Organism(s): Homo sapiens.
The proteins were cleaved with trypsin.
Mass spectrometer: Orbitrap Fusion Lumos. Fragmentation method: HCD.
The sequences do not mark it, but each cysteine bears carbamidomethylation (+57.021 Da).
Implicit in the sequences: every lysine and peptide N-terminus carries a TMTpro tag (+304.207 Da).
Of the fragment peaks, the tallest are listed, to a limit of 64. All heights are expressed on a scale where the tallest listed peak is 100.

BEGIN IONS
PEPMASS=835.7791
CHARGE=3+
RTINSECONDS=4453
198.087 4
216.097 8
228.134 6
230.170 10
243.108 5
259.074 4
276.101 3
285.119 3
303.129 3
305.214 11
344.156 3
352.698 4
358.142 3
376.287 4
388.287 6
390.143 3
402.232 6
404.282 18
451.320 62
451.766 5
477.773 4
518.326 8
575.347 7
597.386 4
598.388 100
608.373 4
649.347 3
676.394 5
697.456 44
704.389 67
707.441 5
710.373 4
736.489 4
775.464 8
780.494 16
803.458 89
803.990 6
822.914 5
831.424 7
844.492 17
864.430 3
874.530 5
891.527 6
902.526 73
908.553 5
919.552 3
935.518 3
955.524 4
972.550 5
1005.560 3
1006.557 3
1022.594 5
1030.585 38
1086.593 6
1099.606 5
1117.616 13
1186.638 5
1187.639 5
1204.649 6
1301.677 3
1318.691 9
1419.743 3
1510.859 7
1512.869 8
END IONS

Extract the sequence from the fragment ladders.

A precursor at m/z 835.7791 with charge 3+ means a neutral mass of 2504.315 Da.

From a start of water plus a proton (19.018), the y ions read from the C-terminal end:
y1 451.320: +432.302 = K(+304.21)
y2 598.388: +147.068 = F
y3 697.456: +99.068 = V
y4 844.492: +147.036 = M(+15.99)
y5 972.550: +128.058 = Q
y6 1086.593: +114.043 = N
y7 1187.639: +101.046 = T
y8 1301.677: +114.038 = N
Last y ion to whole peptide (MH+): 1203.65 = residues left unassigned

From a start of one proton (1.007), the b ions read from the N-terminal end:
b1 404.282: +403.275 = V with the terminal +304.21
b2 518.326: +114.044 = N
b3 575.347: +57.021 = G
b4 704.389: +129.042 = E
b5 803.458: +99.069 = V
b6 902.526: +99.068 = V
b7 1030.585: +128.059 = Q
b8 1117.616: +87.031 = S
b9 1204.649: +87.033 = S
b10 1318.691: +114.042 = N
b11 1419.743: +101.052 = T

Assigned peptide VNGEVVQSSNTNQM(ox)VFK, theoretical mass 2504.319 Da.

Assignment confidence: near certain
Peak assignments:
ion	m/z
QS-H2O internal	198.09
QS internal	216.10
VQ internal	228.13
NQ internal	243.11
QM(ox) internal	276.10
QSS-H2O internal	285.12
QSS internal	303.13
intact tag	305.21
TNQ internal	344.16
a1	376.29
NQM(ox) internal	390.14
b1	404.28
y1	451.32
b2	518.33
b3	575.35
y2	598.39
a4	676.39
y3	697.46
b4	704.39
a5	775.46
y4-CH4SO	780.49
b5	803.46
y4	844.49
a6	874.53
b6	902.53
y5-CH4SO	908.55
y5-NH3	955.52
y5	972.55
y6-CH4SO	1022.59
b7	1030.59
y6	1086.59
b8-H2O	1099.61
b8	1117.62
b9-H2O	1186.64
y7	1187.64
b9	1204.65
y8	1301.68
b10	1318.69
b11	1419.74